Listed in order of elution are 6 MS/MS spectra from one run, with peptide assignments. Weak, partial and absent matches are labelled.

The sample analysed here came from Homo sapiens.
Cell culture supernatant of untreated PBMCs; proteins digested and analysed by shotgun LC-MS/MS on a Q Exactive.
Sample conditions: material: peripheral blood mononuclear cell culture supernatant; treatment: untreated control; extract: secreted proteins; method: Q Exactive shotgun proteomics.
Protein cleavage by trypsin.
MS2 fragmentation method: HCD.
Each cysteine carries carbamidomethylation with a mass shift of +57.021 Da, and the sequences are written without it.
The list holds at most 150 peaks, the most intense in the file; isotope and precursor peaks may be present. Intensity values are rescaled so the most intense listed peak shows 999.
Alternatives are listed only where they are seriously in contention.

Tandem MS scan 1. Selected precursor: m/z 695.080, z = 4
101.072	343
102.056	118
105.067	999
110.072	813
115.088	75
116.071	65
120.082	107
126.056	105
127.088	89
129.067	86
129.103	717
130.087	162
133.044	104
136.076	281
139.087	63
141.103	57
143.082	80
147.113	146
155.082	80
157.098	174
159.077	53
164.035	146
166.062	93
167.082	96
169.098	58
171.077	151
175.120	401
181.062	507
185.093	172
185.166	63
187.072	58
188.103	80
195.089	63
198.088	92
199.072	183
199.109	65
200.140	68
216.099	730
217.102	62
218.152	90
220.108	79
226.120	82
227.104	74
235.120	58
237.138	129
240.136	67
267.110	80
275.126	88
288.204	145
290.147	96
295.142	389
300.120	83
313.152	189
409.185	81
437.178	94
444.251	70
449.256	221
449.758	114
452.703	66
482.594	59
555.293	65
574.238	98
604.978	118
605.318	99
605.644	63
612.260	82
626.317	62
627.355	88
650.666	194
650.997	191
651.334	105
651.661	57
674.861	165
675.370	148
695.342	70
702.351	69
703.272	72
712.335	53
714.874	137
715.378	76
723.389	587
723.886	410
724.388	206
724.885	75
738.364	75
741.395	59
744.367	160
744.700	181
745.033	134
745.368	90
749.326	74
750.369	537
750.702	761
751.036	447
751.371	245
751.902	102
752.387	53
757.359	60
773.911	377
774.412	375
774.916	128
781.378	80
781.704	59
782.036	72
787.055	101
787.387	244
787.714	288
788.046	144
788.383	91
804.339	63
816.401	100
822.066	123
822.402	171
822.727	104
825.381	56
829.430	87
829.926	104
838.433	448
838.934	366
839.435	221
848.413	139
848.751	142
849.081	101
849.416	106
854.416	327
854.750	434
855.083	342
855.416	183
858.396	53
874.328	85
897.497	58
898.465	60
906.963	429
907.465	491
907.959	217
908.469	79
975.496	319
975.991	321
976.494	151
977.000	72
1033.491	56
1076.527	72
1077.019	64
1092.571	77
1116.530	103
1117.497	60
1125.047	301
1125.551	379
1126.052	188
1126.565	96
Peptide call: SQPSQ(+0.98)PSDHHETPPAAPDRNPQNIR
Match probability: 0.75
Lower-ranked matches: SQPSQPSDHHETPPAAPDRNPQNIR at M+1 (0.20)
A deamidated peptide is hard to tell from a heavier isotope of the unmodified one.
Peaks accounted for (top candidate): 175.120 -> y1, 288.204 -> y2, 627.355 -> y5, 897.497 -> y7, 449.256 -> y7++, 555.293 -> y9++, 674.861 -> y12++, 723.389 -> y13++, 482.594 -> y13+++, 773.911 -> y14++, 838.433 -> y15++, 906.963 -> y16++, 604.978 -> y16+++, 975.496 -> y17++, 650.666 -> y17+++, 1076.527 -> y19++, 1125.047 -> y20++, 750.369 -> y20+++, 216.099 -> b2, 313.152 -> b3, 714.874 -> y13-NH3++, 829.430 -> y15-H2O++, 829.926 -> y15-NH3++, 1116.530 -> y20-NH3++, 198.088 -> b2-H2O, 199.072 -> b2-NH3, 295.142 -> b3-H2O, 188.103 -> a2, 115.088 -> int(AA-CO), 141.103 -> int(PA-CO), 143.082 -> int(AA), 157.098 -> int(PS-CO), 167.082 -> int(PS-H2O), 169.098 -> int(PA), 185.093 -> int(PS), 199.109 -> int(TP), 226.120 -> int(QP), 227.104 -> int(Q(+0.98)P), 240.136 -> int(PAA), 267.110 -> int(HE), 275.126 -> int(HH), 300.120 -> int(PSD), 437.178 -> int(PSDH), 574.238 -> int(PSDHH), 101.072 -> immonium Q, 102.056 -> immonium E, 110.072 -> immonium H, 217.102 -> b2 13C, 449.758 -> y7++ 13C, 605.318 -> y16+++ 13C, 650.997 -> y17+++ 13C, 651.334 -> y17+++ 13C2, 715.378 -> y13-NH3++ 13C, 723.886 -> y13++ 13C, 724.388 -> y13++ 13C2, 724.885 -> y13++ 13C3, 750.702 -> y20+++ 13C, 751.036 -> y20+++ 13C2, 751.371 -> y20+++ 13C3, 774.412 -> y14++ 13C, 774.916 -> y14++ 13C2, 838.934 -> y15++ 13C, 839.435 -> y15++ 13C2, 907.465 -> y16++ 13C, 907.959 -> y16++ 13C2, 908.469 -> y16++ 13C3, 975.991 -> y17++ 13C, 976.494 -> y17++ 13C2, 977.000 -> y17++ 13C3, 1077.019 -> y19++ 13C, 1125.551 -> y20++ 13C, 1126.052 -> y20++ 13C2

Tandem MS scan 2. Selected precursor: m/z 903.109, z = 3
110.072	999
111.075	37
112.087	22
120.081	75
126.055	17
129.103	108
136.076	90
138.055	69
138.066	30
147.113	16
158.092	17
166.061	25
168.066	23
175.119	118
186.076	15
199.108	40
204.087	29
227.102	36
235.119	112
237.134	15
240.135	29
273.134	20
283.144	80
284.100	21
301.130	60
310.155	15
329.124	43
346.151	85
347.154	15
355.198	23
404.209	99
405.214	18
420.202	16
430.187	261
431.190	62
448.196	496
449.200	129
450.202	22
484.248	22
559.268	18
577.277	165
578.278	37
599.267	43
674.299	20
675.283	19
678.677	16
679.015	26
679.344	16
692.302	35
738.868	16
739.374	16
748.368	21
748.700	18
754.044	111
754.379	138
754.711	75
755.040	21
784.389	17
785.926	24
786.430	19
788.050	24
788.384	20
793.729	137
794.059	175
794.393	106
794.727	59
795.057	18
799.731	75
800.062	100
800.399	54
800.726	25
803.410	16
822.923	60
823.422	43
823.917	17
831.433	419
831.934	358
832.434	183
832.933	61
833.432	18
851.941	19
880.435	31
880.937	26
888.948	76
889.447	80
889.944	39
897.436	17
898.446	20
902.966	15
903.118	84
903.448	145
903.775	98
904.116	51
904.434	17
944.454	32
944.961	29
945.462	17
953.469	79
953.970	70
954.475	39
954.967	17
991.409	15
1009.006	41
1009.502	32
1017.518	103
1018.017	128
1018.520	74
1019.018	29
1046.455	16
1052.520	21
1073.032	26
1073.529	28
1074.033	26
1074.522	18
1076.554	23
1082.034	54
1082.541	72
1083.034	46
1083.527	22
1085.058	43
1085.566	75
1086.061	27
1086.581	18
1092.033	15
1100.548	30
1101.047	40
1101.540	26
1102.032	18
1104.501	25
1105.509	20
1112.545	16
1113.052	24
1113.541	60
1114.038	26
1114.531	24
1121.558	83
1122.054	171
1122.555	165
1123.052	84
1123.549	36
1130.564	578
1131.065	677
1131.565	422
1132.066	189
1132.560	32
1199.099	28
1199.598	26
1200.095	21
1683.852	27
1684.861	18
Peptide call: FYHPEKEDGKLNKLCRDELCR
Match probability: 0.99
Lower-ranked matches: none in contention
Peaks accounted for: 175.119 -> y1, 577.277 -> y4, 692.302 -> y5, 738.868 -> y11++, 831.433 -> y13++, 888.948 -> y14++, 953.469 -> y15++, 1017.518 -> y16++, 1082.034 -> y17++, 754.044 -> y18+++, 1199.099 -> y19++, 799.731 -> y19+++, 448.196 -> b3, 273.134 -> b4++, 674.299 -> b5, 1046.455 -> b8, 1130.564 -> b18++, 158.092 -> y1-NH3, 559.268 -> y4-H2O, 675.283 -> y5-NH3, 991.409 -> y7-NH3, 1104.501 -> y8-NH3, 822.923 -> y13-NH3++, 880.435 -> y14-NH3++, 944.454 -> y15-H2O++, 1009.006 -> y16-NH3++, 1073.032 -> y17-H2O++, 1122.054 -> y18-NH3++, 430.187 -> b3-H2O, 784.389 -> b6-H2O, 1121.558 -> b18-H2O++, 283.144 -> a2, 420.202 -> a3, 897.436 -> precursor-NH3+++, 199.108 -> int(PE-CO), 227.102 -> int(PE), 235.119 -> int(HP), 301.130 -> int(YH), 355.198 -> int(PEK), 599.267 -> int(PEKED), 110.072 -> immonium H, 112.087 -> immonium R-NH3, 120.081 -> immonium F, 136.076 -> immonium Y, 111.075 -> immonium H 13C, 431.190 -> b3-H2O 13C, 449.200 -> b3 13C, 450.202 -> b3 13C2, 578.278 -> y4 13C, 739.374 -> y11++ 13C, 754.379 -> y18+++ 13C, 754.711 -> y18+++ 13C2, 755.040 -> y18+++ 13C3, 800.062 -> y19+++ 13C, 800.399 -> y19+++ 13C2, 800.726 -> y19+++ 13C3, 823.422 -> y13-NH3++ 13C, 823.917 -> y13-NH3++ 13C2, 831.934 -> y13++ 13C, 832.434 -> y13++ 13C2, 832.933 -> y13++ 13C3, 880.937 -> y14-NH3++ 13C, 889.447 -> y14++ 13C, 889.944 -> y14++ 13C2, 944.961 -> y15-H2O++ 13C, 945.462 -> y15-H2O++ 13C2, 953.970 -> y15++ 13C, 954.475 -> y15++ 13C2, 1009.502 -> y16-NH3++ 13C, 1018.017 -> y16++ 13C, 1018.520 -> y16++ 13C2, 1019.018 -> y16++ 13C3, 1073.529 -> y17-H2O++ 13C, 1074.033 -> y17-H2O++ 13C2, 1082.541 -> y17++ 13C, 1083.034 -> y17++ 13C2, 1083.527 -> y17++ 13C3, 1105.509 -> y8-NH3 13C, 1122.555 -> y18-NH3++ 13C, 1123.052 -> y18-NH3++ 13C2, 1123.549 -> y18-NH3++ 13C3, 1131.065 -> b18++ 13C, 1131.565 -> b18++ 13C2, 1132.066 -> b18++ 13C3, 1199.598 -> y19++ 13C, 1200.095 -> y19++ 13C2

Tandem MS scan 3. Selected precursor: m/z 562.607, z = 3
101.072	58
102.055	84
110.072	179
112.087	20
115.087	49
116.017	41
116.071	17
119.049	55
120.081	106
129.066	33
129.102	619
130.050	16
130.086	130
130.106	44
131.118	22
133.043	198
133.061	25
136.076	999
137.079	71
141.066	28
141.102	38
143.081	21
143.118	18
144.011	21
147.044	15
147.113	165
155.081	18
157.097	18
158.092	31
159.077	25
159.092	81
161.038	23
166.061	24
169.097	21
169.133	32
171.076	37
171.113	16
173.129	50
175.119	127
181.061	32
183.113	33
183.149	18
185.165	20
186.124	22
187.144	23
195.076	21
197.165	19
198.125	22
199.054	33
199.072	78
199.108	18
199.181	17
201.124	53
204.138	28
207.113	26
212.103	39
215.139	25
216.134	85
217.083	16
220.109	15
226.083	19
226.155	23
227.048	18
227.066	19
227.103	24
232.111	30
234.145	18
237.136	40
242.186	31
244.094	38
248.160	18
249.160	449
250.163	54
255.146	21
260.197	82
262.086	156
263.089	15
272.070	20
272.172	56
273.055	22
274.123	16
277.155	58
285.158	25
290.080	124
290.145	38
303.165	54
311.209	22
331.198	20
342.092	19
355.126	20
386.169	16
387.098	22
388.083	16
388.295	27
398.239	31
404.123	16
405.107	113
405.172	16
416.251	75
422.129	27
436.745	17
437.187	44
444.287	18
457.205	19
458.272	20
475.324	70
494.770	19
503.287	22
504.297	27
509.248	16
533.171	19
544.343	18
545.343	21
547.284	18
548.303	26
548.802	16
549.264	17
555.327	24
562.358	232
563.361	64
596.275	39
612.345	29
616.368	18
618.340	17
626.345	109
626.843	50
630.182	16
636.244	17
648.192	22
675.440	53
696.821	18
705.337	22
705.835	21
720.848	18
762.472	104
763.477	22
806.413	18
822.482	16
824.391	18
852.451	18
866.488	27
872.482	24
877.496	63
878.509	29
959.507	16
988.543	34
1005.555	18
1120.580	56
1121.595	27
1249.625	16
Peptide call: YICEN(+0.98)QDSISSKLK
Match probability: 0.85
Lower-ranked matches: YICENQ(+0.98)DSISSKLK (0.10)
The fragments leave the site open.
Peaks accounted for (top candidate): 147.113 -> y1, 260.197 -> y2, 388.295 -> y3, 475.324 -> y4, 675.440 -> y6, 762.472 -> y7, 877.496 -> y8, 1005.555 -> y9, 503.287 -> y9++, 1120.580 -> y10, 1249.625 -> y11, 705.337 -> y12++, 277.155 -> b2, 437.187 -> b3, 129.102 -> y1-H2O, 130.086 -> y1-NH3, 242.186 -> y2-H2O, 544.343 -> y5-H2O, 988.543 -> y9-NH3, 494.770 -> y9-NH3++, 696.821 -> y12-NH3++, 249.160 -> a2, 285.158 -> int(SSK-H2O), 303.165 -> int(SSK), 387.098 -> int(CEN(+0.98)-H2O), 405.107 -> int(CEN(+0.98)), 416.251 -> int(ISSK), 101.072 -> immonium Q, 102.055 -> immonium E, 133.043 -> immonium C(cam), 136.076 -> immonium Y, 130.106 -> y1-H2O 13C, 137.079 -> immonium Y 13C, 250.163 -> a2 13C, 705.835 -> y12++ 13C, 763.477 -> y7 13C

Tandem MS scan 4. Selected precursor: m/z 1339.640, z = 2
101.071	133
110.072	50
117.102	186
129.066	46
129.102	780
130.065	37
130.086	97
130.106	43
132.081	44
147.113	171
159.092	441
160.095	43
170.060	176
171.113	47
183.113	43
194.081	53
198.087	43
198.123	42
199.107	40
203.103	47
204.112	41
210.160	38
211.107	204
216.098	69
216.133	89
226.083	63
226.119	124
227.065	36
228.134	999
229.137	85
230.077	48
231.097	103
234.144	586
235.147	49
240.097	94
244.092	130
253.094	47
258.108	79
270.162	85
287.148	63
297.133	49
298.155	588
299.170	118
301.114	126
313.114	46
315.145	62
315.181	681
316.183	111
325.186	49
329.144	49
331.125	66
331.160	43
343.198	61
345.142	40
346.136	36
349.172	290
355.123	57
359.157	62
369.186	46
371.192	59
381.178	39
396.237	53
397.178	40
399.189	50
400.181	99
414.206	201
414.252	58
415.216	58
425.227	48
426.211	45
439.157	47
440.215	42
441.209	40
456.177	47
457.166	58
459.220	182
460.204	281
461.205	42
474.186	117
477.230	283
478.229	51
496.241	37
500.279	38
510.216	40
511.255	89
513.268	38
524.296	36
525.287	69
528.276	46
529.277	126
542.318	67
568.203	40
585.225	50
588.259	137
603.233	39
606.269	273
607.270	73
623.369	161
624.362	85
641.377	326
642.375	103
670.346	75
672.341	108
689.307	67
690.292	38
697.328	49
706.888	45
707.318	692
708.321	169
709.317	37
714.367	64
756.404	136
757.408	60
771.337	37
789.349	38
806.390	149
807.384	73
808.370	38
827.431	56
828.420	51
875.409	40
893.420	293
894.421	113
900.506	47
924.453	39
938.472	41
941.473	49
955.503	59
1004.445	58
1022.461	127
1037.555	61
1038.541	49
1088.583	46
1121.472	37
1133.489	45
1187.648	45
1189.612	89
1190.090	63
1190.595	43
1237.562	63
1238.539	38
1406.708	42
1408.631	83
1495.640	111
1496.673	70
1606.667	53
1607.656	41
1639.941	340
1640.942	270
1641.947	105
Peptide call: VQWKVDNALQSGNSQESVTEQDSK at M+1
Match probability: 0.90
Lower-ranked matches: none in contention
Peaks accounted for: 147.113 -> y1, 234.144 -> y2, 349.172 -> y3, 477.230 -> y4, 606.269 -> y5, 707.318 -> y6, 806.390 -> y7, 893.420 -> y8, 1022.461 -> y9, 1237.562 -> y11, 1408.631 -> y13, 1495.640 -> y14, 228.134 -> b2, 641.377 -> b5, 756.404 -> b6, 941.473 -> b8, 828.420 -> b15++, 129.102 -> y1-H2O, 130.086 -> y1-NH3, 216.133 -> y2-H2O, 331.160 -> y3-H2O, 459.220 -> y4-H2O, 460.204 -> y4-NH3, 588.259 -> y5-H2O, 689.307 -> y6-H2O, 690.292 -> y6-NH3, 875.409 -> y8-H2O, 1004.445 -> y9-H2O, 1133.489 -> y10-NH3, 1606.667 -> y15-NH3, 211.107 -> b2-NH3, 524.296 -> b4-H2O, 525.287 -> b4-NH3, 623.369 -> b5-H2O, 924.453 -> b8-NH3, 198.087 -> int(QS-H2O), 203.103 -> int(TE-CO), 216.098 -> int(QS), 230.077 -> int(DN), 231.097 -> int(TE), 240.097 -> int(QE-H2O), 244.092 -> int(QD), 258.108 -> int(QE), 287.148 -> int(QW-CO), 299.170 -> int(NAL), 301.114 -> int(DNA), 313.114 -> int(QDS-H2O), 315.145 -> int(QW), 315.181 -> int(WK), 329.144 -> int(VDN), 331.125 -> int(QDS), 343.198 -> int(KVD), 345.142 -> int(SQE), 346.136 -> int(SGNS), 359.157 -> int(TEQ), 400.181 -> int(VDNA), 414.252 -> int(WKV), 474.186 -> int(TEQD), 529.277 -> int(WKVD), 101.071 -> immonium Q, 159.092 -> immonium W, 130.106 -> y1-H2O 13C, 160.095 -> immonium W 13C, 229.137 -> b2 13C, 235.147 -> y2 13C, 316.183 -> int(WK) 13C, 461.205 -> y4-NH3 13C, 478.229 -> y4 13C, 607.270 -> y5 13C, 642.375 -> b5 13C, 708.321 -> y6 13C, 757.408 -> b6 13C, 894.421 -> y8 13C

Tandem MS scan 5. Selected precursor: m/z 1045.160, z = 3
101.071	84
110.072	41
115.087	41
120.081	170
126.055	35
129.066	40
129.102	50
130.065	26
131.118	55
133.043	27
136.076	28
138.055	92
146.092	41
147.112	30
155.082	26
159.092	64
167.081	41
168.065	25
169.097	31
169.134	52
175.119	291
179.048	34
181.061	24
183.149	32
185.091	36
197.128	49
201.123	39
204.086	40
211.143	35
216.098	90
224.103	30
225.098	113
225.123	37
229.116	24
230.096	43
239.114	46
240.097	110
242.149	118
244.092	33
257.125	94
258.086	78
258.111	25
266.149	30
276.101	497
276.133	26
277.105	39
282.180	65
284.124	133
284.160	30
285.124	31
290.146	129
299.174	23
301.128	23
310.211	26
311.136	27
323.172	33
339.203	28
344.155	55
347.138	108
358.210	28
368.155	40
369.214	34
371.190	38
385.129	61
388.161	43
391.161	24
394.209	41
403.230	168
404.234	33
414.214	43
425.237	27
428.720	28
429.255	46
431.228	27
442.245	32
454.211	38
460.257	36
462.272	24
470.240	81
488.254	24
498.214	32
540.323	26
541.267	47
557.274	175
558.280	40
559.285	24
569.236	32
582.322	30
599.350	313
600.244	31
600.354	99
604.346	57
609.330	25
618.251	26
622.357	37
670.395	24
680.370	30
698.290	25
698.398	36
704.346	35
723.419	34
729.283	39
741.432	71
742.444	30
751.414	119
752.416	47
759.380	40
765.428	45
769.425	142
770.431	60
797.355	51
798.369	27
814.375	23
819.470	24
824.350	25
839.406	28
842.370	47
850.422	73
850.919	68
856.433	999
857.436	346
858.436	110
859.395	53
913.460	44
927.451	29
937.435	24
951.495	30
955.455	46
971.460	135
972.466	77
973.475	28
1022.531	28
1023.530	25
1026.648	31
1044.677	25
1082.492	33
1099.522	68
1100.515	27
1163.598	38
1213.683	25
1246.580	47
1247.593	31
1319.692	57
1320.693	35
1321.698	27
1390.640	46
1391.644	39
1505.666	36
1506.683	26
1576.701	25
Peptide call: LQETSNWLLSQQQADGSFQDPCPVLDR at M+1
Match probability: 0.85
Lower-ranked matches: another sequence or form (0.15)
Peaks accounted for: 175.119 -> y1, 290.146 -> y2, 403.230 -> y3, 599.350 -> y5, 759.380 -> y6, 856.433 -> y7, 428.720 -> y7++, 971.460 -> y8, 1099.522 -> y9, 1246.580 -> y10, 1390.640 -> y12, 1505.666 -> y13, 1576.701 -> y14, 242.149 -> b2, 371.190 -> b3, 859.395 -> b7, 582.322 -> y5-NH3, 839.406 -> y7-NH3, 1082.492 -> y9-NH3, 225.123 -> b2-NH3, 842.370 -> b7-NH3, 955.455 -> b8-NH3, 169.134 -> int(PV-CO), 197.128 -> int(PV), 201.123 -> int(LS), 216.098 -> int(SQ), 229.116 -> int(LD), 240.097 -> int(QE-H2O), 244.092 -> int(QD), 257.125 -> int(QQ), 258.111 -> int(QE), 276.133 -> int(FQ), 301.128 -> int(NW), 310.211 -> int(PVL), 344.155 -> int(SQQ), 388.161 -> int(SNW), 391.161 -> int(FQD), 414.214 -> int(NWL), 425.237 -> int(PVLD), 454.211 -> int(PCPV), 470.240 -> int(CPVL), 101.071 -> immonium Q, 120.081 -> immonium F, 133.043 -> immonium C(cam), 159.092 -> immonium W, 404.234 -> y3 13C, 600.354 -> y5 13C, 857.436 -> y7 13C, 858.436 -> y7 13C2, 972.466 -> y8 13C, 973.475 -> y8 13C2, 1247.593 -> y10 13C, 1391.644 -> y12 13C

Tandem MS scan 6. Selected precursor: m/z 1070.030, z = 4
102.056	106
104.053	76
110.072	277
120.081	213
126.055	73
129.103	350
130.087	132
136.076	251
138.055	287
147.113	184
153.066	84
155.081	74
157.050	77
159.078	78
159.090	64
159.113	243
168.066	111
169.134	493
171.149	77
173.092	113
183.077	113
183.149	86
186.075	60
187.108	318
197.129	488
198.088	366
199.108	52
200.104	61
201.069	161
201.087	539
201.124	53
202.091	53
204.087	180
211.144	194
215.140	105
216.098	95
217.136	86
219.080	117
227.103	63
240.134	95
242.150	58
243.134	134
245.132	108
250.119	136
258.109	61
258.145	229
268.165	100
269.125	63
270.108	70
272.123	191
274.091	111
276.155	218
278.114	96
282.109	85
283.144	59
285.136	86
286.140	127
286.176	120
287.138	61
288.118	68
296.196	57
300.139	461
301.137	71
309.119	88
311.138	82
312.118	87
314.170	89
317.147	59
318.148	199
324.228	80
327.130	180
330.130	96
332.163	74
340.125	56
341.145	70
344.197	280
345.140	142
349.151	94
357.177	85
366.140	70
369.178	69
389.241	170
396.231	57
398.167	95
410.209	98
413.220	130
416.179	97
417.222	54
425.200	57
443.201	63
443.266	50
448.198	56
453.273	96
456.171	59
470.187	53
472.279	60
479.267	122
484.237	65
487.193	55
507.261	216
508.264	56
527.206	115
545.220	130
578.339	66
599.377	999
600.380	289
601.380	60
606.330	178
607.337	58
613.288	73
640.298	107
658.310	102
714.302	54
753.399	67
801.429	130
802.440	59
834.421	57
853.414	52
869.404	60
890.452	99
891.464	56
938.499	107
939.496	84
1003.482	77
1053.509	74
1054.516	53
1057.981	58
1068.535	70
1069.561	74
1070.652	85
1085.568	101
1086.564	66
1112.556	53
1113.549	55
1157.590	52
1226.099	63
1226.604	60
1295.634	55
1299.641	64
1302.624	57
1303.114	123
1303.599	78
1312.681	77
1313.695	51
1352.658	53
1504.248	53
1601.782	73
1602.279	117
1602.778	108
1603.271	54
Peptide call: GSAEAELMSVVPVFYVFHYLETGNHWNIFHSDPLIEK at M+1
Match probability: 0.85
Lower-ranked matches: another sequence or form (0.15)
Peaks accounted for: 147.113 -> y1, 276.155 -> y2, 389.241 -> y3, 599.377 -> y5, 801.429 -> y7, 938.499 -> y8, 1085.568 -> y9, 1312.681 -> y11, 1601.782 -> y26++, 216.098 -> b3, 345.140 -> b4, 416.179 -> b5, 545.220 -> b6, 658.310 -> b7, 1113.549 -> b29+++, 129.103 -> y1-H2O, 130.087 -> y1-NH3, 258.145 -> y2-H2O, 198.088 -> b3-H2O, 327.130 -> b4-H2O, 398.167 -> b5-H2O, 527.206 -> b6-H2O, 640.298 -> b7-H2O, 317.147 -> a4, 268.165 -> int(SVV-H2O), 270.108 -> int(SAE-H2O), 272.123 -> int(AEA), 286.176 -> int(SVV), 288.118 -> int(SAE), 296.196 -> int(VVP), 300.139 -> int(MSV-H2O), 312.118 -> int(EAE-H2O), 314.170 -> int(AEL), 318.148 -> int(MSV), 324.228 -> int(PLI), 330.130 -> int(EAE), 332.163 -> int(LMS), 340.125 -> int(HSD), 344.197 -> int(PVF), 410.209 -> int(VFY), 443.266 -> int(VPVF), 448.198 -> int(FHY), 453.273 -> int(PLIE), 487.193 -> int(FHSD), 507.261 -> int(PVFY), 606.330 -> int(PVFYV), 753.399 -> int(PVFYVF), 102.056 -> immonium E, 104.053 -> immonium M, 110.072 -> immonium H, 120.081 -> immonium F, 136.076 -> immonium Y, 159.090 -> immonium W, 508.264 -> int(PVFY) 13C, 600.380 -> y5 13C, 601.380 -> y5 13C2, 607.337 -> int(PVFYV) 13C, 939.496 -> y8 13C, 1086.564 -> y9 13C, 1313.695 -> y11 13C, 1602.279 -> y26++ 13C, 1602.778 -> y26++ 13C2, 1603.271 -> y26++ 13C3